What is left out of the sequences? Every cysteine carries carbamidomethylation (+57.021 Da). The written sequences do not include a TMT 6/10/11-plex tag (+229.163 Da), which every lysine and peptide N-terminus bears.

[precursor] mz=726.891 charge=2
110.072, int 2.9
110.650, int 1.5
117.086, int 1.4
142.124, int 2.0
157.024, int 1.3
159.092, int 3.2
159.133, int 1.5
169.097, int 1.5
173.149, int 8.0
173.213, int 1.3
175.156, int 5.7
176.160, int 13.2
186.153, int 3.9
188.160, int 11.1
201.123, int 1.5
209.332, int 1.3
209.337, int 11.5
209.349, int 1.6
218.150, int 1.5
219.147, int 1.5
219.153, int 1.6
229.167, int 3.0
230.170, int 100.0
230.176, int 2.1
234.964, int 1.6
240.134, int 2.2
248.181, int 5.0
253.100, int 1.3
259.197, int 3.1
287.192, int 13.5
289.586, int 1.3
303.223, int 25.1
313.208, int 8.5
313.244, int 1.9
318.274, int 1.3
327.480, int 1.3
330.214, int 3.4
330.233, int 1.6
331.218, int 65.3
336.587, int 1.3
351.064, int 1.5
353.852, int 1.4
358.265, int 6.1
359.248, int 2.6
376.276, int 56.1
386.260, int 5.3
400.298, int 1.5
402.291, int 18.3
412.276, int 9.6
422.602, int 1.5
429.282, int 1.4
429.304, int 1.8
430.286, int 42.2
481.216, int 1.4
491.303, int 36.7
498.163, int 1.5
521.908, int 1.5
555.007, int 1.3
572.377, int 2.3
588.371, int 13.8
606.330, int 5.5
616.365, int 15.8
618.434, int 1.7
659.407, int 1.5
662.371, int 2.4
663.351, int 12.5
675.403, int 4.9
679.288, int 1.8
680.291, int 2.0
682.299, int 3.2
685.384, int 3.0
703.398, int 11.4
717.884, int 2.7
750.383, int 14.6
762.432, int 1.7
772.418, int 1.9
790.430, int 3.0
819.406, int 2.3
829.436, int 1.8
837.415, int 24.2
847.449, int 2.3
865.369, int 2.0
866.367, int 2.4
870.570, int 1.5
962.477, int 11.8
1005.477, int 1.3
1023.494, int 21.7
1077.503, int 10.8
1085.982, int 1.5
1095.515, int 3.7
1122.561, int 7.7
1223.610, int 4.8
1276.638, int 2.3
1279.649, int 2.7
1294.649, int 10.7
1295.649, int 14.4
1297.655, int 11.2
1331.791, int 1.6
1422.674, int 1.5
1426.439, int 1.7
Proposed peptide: TVWSSGDDK (secure, 99%)
PTMs: only the fixed ones
Matched intensity: 71%
Backbone bonds with an ion: 8 of 8
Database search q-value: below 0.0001
Source protein: Kunitz-type protease inhibitor 2 (SPINT2, O43291)
Location: 234-242
Observed mass: 1451.767 Da
Fragment assignments:
ion	m/z
y1+ +K	376.276
y2+ +D	491.303
y3+ +D	606.330
y4+ +G	663.351
y5+ +S	750.383
y6+ +S	837.415
y7+ +W	1023.494
y8+ +V	1122.561
b1+ +T	331.218
b2+ +V	430.286
b3+ +W	616.365
b4+ +S	703.398
b5+ +S	790.430
b6+ +G	847.449
b7+ +D	962.477
b8+ +D	1077.503
y1-H2O+	358.265
y1-NH3+	359.248
y6-H2O+	819.406
y7-H2O+	1005.477
b2-H2O+	412.276
b4-H2O+	685.384
b5-H2O+	772.418
b6-H2O+	829.436
a1+	303.223
a2+	402.291
a3+	588.371
a4+	675.403
a5+	762.432
parent-H2O++	717.884
Imm-W	159.092
cleaved tag	230.170

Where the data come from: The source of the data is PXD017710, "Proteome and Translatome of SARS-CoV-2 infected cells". The sample was taken from Homo sapiens. Conditions of this sample: run type: fraction series; material: cells; fraction: 4. Protease for the digest: trypsin. Acquisition details: instrument Q Exactive HF, fragmentation HCD.